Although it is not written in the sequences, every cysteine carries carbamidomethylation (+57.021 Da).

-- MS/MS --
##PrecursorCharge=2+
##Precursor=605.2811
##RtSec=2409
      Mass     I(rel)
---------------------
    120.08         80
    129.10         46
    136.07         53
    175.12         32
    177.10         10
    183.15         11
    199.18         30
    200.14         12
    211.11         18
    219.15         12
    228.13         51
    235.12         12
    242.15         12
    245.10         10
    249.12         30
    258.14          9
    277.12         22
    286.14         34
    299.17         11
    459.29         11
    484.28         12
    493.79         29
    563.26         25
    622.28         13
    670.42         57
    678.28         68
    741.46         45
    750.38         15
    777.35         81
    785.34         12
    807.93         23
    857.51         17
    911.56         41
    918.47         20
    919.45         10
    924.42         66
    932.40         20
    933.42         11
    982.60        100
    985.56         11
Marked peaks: 120.08: imm. F, 175.12: y1, 258.14: a3, 286.14: b3, 563.26: y4, 678.28: y5, 777.35: y6, 924.42: y7
Sequences that fit:
#1 GDIFVDCIDR, 99%
Formula: C51H80N14O18S; Calculated monoisotopic mass: 1208.5496 Da; Mass error: -1.6 ppm; Share of listed intensity explained: 33%; Bonds covered: 5 of 9; Measured neutral mass: 1208.548 Da

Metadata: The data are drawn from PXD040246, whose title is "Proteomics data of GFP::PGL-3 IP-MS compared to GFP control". Source organism: Caenorhabditis elegans. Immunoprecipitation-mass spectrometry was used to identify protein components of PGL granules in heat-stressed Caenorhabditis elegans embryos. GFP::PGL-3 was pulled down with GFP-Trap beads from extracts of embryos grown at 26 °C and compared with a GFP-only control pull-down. The sample: material: embryos; treatment: heat stress (26 °C); extract: GFP-Trap immunoprecipitation. Digestion: trypsin. Data were collected with HCD fragmentation on Orbitrap Exploris 480.